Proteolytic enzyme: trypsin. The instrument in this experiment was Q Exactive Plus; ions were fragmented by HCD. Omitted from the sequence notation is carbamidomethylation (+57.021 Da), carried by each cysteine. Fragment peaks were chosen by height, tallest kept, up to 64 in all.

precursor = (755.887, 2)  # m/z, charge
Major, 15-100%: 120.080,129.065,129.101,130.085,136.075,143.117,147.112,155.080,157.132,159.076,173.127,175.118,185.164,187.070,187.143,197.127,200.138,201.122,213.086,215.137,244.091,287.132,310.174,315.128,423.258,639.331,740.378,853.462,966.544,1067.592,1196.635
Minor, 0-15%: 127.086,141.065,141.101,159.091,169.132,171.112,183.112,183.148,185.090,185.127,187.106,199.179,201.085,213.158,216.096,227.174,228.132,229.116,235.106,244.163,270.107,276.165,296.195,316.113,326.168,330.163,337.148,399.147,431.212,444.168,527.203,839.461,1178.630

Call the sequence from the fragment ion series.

The precursor ion at m/z 755.887 carries charge 2+, so its neutral mass is 1509.759 Da.

y series, read from the C-terminus, starting from water plus a proton (19.018):
y1 147.112: +128.094 = K
y2 310.174: +163.062 = Y
y3 423.258: +113.084 = L/I
y5 639.331: +216.073 = a mass that would fit D + T, or E + S
y6 740.378: +101.047 = T
y7 853.462: +113.084 = L/I
y8 966.544: +113.082 = L/I
y9 1067.592: +101.048 = T
y10 1196.635: +129.043 = E
Final y -> MH+: 314.13 = a mass that would fit Q + W

b series | from N-terminus | start H+ (1.007):
b ion 129.065: +128.058 = a mass that would fit Q, or A + G
b ion 244.091: +115.026 = maybe D
b ion 315.128: +71.037 = A
b ion 444.168: +129.040 = E

Sequence with mass gaps: {128.058}{115.026}AETLLT{216.073}LYK. I and L are not distinguished.

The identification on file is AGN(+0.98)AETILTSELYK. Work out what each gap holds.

128.058 Da is AG, whose residues add up to 128.059.
115.026 Da is N(+0.98), whose residues add up to 115.027.
216.073 Da is SE, whose residues add up to 216.075.
Whole peptide: calculated 1509.756 Da, measured 1509.759.

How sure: very high
Fragment assignments: 853.462: y7 | 159.076: int N(+0.98)A-CO | 129.101: y1-H2O | 136.075: imm. Y | 740.378: y6 | 1067.592: y9 | 147.112: y1 | 966.544: y8 | 1196.635: y10 | 639.331: y5 | 244.091: b3 | 310.174: y2 | 187.070: int N(+0.98)A | 215.137: int TI | 129.065: b2 | 130.085: y1-NH3 | 287.132: a4 | 197.127: int TI-H2O | 315.128: b4 | 187.143: int TI-CO | 423.258: y3 | 199.179: int IL-CO | 216.096: a3 | 201.085: int AE | 431.212: int LTSE | 316.113: int N(+0.98)AE | 227.174: int IL | 1178.630: y10-H2O | 444.168: b5 | 527.203: b6-H2O | 330.163: int SEL